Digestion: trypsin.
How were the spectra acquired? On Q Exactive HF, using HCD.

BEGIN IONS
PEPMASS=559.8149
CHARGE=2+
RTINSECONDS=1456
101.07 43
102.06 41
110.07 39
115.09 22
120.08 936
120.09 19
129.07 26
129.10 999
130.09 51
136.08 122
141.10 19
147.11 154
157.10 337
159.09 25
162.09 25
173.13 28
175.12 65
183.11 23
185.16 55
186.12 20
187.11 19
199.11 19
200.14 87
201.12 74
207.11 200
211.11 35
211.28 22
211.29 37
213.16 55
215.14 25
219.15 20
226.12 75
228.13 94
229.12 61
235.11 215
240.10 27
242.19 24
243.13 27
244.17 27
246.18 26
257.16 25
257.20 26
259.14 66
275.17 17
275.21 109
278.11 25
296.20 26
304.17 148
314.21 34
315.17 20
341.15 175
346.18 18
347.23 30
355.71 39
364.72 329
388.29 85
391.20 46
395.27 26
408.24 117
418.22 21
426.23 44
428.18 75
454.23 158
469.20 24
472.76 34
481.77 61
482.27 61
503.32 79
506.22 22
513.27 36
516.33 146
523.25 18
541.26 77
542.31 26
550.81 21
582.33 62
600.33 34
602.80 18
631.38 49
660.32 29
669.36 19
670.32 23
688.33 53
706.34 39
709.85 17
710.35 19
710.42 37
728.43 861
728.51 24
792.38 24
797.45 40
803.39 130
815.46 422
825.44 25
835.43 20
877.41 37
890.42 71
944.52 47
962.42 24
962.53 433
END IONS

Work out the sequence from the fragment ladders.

In neutral form, the 2+ precursor at m/z 559.8149 has a mass of 1117.615 Da.

From a start of water plus a proton (19.018), the y ions read from the C-terminal end:
y1 147.11: +128.09 = K
y2 275.21: +128.10 = K
y3 388.29: +113.08 = L/I
y4 503.32: +115.03 = D
y5 631.38: +128.06 = Q
y6 728.43: +97.05 = P
y7 815.46: +87.03 = S
y8 962.53: +147.07 = F
Going from the last y ion to the whole peptide (MH+): 156.09 = a gap (could be R, or G + V, in either order)

The b ladder begins at 1.007 (a proton) and is read from the N-terminus:
b? 157.10: +156.09 = a gap (could be R, or G + V, in either order)
b? 304.17: +147.07 = F
b? 391.20: +87.03 = S

From these steps alone: [156.09 Da]FSPQDLKK. L is written for L/I.

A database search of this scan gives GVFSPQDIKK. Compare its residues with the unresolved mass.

Gap 156.09 -> GV (156.090)
Calculated mass 1117.613 Da; observed 1117.615 Da.

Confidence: near certain, 99%
Ion assignments: 147.11 y1; 275.21 y2; 388.29 y3; 503.32 y4; 631.38 y5; 728.43 y6; 364.72 y6++; 815.46 y7; 408.24 y7++; 962.53 y8; 481.77 y8++; 157.10 b2; 304.17 b3; 391.20 b4; 130.09 y1-NH3; 257.20 y2-H2O; 710.42 y6-H2O; 355.71 y6-H2O++; 797.45 y7-H2O; 944.52 y8-H2O; 472.76 y8-H2O++; 129.10 a2; 550.81 parent-H2O++; 201.12 int. DI-CO; 207.11 int. FS-CO; 226.12 int. PQ; 229.12 int. DI; 235.11 int. FS; 242.19 int. IK; 341.15 int. PQD; 428.18 int. SPQD; 454.23 int. PQDI; 582.33 int. PQDIK; 101.07 imm Q; 120.08 imm F; 482.27 y8++ M+1